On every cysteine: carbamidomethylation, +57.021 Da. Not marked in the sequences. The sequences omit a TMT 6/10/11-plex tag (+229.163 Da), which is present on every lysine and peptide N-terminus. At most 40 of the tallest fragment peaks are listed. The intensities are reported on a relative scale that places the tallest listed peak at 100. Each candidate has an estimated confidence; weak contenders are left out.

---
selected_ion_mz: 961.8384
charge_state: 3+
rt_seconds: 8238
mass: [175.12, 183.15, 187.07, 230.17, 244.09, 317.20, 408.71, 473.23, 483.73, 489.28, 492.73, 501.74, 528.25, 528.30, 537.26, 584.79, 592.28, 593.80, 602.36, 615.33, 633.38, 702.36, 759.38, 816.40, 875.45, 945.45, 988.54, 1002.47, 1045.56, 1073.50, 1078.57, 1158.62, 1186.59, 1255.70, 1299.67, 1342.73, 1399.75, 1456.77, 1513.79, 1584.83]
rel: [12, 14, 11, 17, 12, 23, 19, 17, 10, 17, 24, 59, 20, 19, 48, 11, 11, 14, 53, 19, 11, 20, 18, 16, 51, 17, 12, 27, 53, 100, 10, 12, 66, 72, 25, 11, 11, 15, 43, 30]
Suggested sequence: SPGGSSGGEGALIAGGGSPLGLGTDIGGSIR
Confidence in the match: very strong
Mods: only the fixed ones; Elemental formula: C118[13C]4H204N35[15N]O44; Monoisotopic mass: 2882.4937 Da; Share of listed intensity explained: 73%; Backbone bonds with an ion: 22 of 30; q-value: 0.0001; From protein: fatty acid amide hydrolase (FAAH, A0ABI8A8D0); Measured neutral mass: 2882.493 Da; Residues the ladder does not order: P2-G4, P19-L20, G23-D25, G27-I30
Labelled peaks:
1073.50	b11
1255.70	y13
1186.59	b12
602.36	y6
1045.56	y11
875.45	y9
1513.79	y17
1584.83	y18
1002.47	b10
1299.67	b13
317.20	b1
702.36	b6
615.33	b5
528.30	b4
759.38	b7
230.17	tag ion
489.28	y5
945.45	b9
816.40	b8
1456.77	y16
175.12	y1
244.09	internal GGE
988.54	y10
1399.75	y15
1342.73	y14
187.07	internal GE

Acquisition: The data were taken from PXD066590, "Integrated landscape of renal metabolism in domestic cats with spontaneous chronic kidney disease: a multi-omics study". Sample organism: Felis catus. The sample: material: kidney cortex. Digestion protease: trypsin. Recorded on Orbitrap Fusion Lumos.